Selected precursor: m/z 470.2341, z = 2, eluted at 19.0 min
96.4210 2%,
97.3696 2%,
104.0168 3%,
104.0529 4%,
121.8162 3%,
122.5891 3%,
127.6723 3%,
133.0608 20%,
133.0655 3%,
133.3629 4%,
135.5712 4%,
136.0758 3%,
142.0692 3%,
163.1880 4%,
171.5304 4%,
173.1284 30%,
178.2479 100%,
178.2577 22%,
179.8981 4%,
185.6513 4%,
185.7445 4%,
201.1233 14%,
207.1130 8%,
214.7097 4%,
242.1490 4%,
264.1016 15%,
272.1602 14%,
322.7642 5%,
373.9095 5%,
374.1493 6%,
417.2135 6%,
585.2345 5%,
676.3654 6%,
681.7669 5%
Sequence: SIAYLQMN
Reliability: 0.95
Also possible: none found
PTMs: none; Chemical formula: C41H66N10O13S; Calculated monoisotopic mass: 938.4532 Da; Share of listed intensity explained: 36%; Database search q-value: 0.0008; From protein: Immunoglobulin heavy variable 3-49 (IGHV3-49, A0A0A0MS15); Protein positions: 98-105; Species: Homo sapiens
Peak annotations: Imm-M 104.0529; y1 133.0608; Imm-Y 136.0758; a2 173.1284; b2 201.1233; y2 264.1016; b3 272.1602; y3-H2O 374.1493; b4-H2O 417.2135; b6 676.3654

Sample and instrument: Sample from Homo sapiens. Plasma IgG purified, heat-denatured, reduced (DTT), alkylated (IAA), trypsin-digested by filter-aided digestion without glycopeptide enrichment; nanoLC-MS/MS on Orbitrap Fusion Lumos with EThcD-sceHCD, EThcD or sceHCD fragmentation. The peptides come from proteins digested with trypsin. Note that the data were acquired on Orbitrap Fusion Lumos with HCD fragmentation.